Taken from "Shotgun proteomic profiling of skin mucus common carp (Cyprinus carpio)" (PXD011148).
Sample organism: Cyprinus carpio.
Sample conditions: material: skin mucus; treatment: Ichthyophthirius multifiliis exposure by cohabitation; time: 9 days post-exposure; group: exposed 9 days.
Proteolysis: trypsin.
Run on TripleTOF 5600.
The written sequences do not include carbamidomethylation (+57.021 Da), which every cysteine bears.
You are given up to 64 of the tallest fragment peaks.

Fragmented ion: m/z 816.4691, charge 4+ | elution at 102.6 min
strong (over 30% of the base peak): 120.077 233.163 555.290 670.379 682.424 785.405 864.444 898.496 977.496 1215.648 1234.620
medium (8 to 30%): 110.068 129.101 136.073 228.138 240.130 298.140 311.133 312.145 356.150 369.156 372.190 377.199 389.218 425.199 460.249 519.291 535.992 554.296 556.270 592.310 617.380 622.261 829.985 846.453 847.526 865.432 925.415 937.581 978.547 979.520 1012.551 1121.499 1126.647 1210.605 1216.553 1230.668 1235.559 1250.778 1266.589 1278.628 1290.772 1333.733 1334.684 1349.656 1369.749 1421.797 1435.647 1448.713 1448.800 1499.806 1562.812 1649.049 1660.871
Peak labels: 120.08 [b2-H2O++]; 129.10 [y1-H2O]; 240.13 [b2-NH3]; 372.19 [y3-NH3]; 389.22 [y3]; 460.25 [y4]; 535.99 [b15+++]; 617.38 [b12-NH3++]; 670.38 [y6]; 682.42 [b13++]; 785.41 [y7]; 829.99 [b16-H2O++]; 898.50 [y8]; 1126.65 [b22++]; 1250.78 [b12]; 1369.75 [y13-H2O]
Putative IDs:
* QKGILRPGTSLVLLEAQAATGFIIDPIANQK (highly likely)
Elemental formula: C147H248N40O43
Precursor mass error: +0.7 ppm
Matched intensity: 33%
Neutral mass: 3261.847 Da
Order not fixed by the main ion series: Q1-V12, L14-E15, A16-F22, P26-I27, N29-K31